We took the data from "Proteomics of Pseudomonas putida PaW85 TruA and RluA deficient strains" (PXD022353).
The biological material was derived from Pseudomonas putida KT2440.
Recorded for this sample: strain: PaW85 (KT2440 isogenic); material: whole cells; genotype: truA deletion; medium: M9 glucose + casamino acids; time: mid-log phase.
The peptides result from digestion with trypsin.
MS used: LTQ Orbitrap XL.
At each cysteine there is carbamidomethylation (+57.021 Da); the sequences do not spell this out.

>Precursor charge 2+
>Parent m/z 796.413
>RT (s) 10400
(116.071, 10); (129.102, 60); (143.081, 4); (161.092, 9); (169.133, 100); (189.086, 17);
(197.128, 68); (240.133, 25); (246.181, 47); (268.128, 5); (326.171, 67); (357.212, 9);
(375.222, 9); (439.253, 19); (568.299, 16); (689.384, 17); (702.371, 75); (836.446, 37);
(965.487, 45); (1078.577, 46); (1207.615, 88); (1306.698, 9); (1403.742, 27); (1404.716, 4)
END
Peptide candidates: {"STPVELEFSQVEKV": "99%"}
Modifications: none | Intensity explained: 87% | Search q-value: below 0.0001 | Source protein: Transcription termination/antitermination protein NusG (nusG, Q88QP6) | Taxon: Pseudomonas putida | Stretches of unproven order: S1-T2, S9-V11, K13-V14
Ion assignments: 169.133 [internal PV-CO] | 1207.615 [y10+] | 702.371 [y12++] | 197.128 [internal PV] | 326.171 [internal PVE] | 246.181 [y2+] | 1078.577 [y9+] | 965.487 [y8+] | 836.446 [y7+] | 1403.742 [y12+] | 439.253 [internal PVEL] | 189.086 [b2+] | 689.384 [y6+] | 568.299 [internal PVELE] | 161.092 [a2+] | 375.222 [y3+] | 1306.698 [y11+] | 357.212 [y3-H2O+] | 268.128 [b3-H2O+]